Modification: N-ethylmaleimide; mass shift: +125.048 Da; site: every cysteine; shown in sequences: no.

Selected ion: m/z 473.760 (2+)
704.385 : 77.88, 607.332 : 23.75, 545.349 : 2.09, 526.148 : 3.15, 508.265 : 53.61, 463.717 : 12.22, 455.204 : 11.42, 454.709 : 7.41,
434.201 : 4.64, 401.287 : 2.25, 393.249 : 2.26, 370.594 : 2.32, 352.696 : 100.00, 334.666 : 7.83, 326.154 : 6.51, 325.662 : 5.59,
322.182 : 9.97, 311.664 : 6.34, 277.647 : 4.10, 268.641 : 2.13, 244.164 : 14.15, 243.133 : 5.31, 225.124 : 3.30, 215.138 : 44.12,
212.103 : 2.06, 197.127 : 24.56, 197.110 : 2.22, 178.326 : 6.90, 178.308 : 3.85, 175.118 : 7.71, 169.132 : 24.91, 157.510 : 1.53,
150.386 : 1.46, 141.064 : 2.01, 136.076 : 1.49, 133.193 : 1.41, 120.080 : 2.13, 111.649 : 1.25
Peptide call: ELPVWFR
How sure: confident
Formula: C47H67N11O10; Calculated monoisotopic mass: 945.5072 Da; Matched intensity: 76%; Bonds covered: 5 of 6; Peptide ends: one end was not made by the enzyme; Order not fixed by the main ion series: E1-L2
Interpreted peaks: 352.696 = y5^2 | 704.385 = y5 | 508.265 = y3 | 215.138 = a2 | 169.132 = PV-CO internal | 197.127 = PV internal | 607.332 = y4 | 322.182 = y2 | 175.118 = y1 | 243.133 = b2 | 225.124 = b2-H2O | 120.080 = immonium F

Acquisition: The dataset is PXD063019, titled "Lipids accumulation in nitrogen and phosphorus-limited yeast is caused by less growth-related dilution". Species listed for the study: Yarrowia lipolytica and Rhodotorula toruloides. The protease here was trypsin. The spectra were recorded with HCD fragmentation.